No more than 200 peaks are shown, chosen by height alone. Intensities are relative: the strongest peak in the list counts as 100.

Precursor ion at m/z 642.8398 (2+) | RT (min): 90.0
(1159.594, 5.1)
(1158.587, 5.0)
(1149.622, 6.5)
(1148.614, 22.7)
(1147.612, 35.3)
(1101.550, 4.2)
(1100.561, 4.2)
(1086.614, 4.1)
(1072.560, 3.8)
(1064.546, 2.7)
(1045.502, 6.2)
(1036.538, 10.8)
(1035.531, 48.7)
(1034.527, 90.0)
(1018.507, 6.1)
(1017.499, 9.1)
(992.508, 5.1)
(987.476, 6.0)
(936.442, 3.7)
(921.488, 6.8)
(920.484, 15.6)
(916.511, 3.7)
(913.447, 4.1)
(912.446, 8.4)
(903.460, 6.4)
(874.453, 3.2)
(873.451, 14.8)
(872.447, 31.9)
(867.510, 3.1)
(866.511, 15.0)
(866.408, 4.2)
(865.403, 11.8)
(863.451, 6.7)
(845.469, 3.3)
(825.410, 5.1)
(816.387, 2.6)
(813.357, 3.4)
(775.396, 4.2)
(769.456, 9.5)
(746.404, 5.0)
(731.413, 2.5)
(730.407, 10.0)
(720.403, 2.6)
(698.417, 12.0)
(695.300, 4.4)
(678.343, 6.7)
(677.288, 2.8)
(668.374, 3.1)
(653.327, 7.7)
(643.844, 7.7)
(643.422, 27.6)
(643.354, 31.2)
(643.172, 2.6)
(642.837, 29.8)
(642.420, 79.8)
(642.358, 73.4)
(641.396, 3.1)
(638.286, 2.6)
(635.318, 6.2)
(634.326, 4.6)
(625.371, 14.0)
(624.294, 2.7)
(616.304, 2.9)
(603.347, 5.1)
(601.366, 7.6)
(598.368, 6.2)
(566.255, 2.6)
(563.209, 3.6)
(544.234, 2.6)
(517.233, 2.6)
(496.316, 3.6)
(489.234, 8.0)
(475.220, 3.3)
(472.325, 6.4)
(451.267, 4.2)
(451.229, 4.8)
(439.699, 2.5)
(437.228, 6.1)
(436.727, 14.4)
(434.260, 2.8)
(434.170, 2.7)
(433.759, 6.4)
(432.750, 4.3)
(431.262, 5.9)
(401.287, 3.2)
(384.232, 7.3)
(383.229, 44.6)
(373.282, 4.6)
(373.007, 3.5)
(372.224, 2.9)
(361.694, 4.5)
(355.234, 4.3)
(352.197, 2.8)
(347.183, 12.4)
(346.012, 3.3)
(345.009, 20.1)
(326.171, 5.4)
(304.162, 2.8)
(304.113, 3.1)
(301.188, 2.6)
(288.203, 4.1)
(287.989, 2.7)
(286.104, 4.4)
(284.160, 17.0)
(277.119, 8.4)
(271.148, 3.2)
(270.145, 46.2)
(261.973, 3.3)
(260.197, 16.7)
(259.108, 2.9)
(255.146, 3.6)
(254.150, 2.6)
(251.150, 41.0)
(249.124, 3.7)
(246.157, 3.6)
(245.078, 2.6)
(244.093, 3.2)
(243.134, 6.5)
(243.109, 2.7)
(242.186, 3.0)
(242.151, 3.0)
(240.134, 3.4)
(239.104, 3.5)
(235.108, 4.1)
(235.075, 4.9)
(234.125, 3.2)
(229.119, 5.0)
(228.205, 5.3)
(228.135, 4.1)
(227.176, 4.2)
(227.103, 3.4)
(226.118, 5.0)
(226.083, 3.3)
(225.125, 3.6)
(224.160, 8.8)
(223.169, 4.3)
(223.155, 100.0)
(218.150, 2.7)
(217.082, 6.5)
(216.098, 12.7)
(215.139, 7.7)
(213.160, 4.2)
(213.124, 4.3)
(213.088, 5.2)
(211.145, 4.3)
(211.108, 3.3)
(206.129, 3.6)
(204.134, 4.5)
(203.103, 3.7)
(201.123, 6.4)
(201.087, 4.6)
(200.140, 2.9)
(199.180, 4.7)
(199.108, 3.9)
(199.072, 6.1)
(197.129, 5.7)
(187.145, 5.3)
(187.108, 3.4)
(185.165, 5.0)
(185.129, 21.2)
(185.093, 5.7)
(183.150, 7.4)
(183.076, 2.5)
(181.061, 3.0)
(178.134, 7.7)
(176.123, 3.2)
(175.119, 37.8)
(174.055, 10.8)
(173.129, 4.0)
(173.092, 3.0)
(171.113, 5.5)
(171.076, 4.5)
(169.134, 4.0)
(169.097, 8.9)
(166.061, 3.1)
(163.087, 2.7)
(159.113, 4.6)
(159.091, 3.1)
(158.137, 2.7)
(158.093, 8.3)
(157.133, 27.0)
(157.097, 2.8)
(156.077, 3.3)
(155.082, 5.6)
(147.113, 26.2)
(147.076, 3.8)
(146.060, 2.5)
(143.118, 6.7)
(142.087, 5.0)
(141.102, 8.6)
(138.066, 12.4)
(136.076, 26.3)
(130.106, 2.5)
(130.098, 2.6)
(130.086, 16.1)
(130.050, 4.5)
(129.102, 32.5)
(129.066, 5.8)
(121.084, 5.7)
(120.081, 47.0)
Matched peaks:
175.119 → y1 +R
246.157 → y2 +A
472.325 → y4 +LL
601.366 → y5 +E
301.188 → y5++
730.407 → y6 +E
920.484 → y7 +W[+3.9949]
1034.527 → y8 +N
1147.612 → y9 +I
251.150 → b2 +HI
813.357 → b6
158.093 → y1-NH3
903.460 → y7-NH3
1017.499 → y8-NH3
347.183 → b3-H2O
223.155 → a2
634.326 → parent-NH3++
642.837 → parent++
434.170 → int NW[+3.9949]E
563.209 → int NW[+3.9949]EE
159.091 → immonium W
176.123 → y1 iso1
224.160 → a2 iso1
731.413 → y6 iso1
921.488 → y7 iso1
1018.507 → y8-NH3 iso1
1035.531 → y8 iso1
1036.538 → y8 iso2
1148.614 → y9 iso1
1149.622 → y9 iso2
Leading candidate: HINW[+3.9949]EELLAR
Assignment confidence: highly likely
Calculated monoisotopic mass: 1283.6622 Da | Precursor mass error: +2.2 ppm | Bond coverage: 8 of 9 | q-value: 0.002 | Source protein: Ribosomal protein S6 kinase beta-1 (RPS6KB1, P23443) | Protein positions: 354-363 | Taxon: Homo sapiens | Measured neutral mass: 1283.665 Da

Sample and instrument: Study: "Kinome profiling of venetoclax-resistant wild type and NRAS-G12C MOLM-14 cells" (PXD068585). Origin (species): Homo sapiens. Conditions of this sample: strain: MOLM-14; material: cells; genotype: NRAS G12C; extract: multiplexed kinase inhibitor bead enrichment. The peptides come from proteins digested with trypsin. Spectra were acquired by HCD fragmentation; the instrument was Q Exactive HF.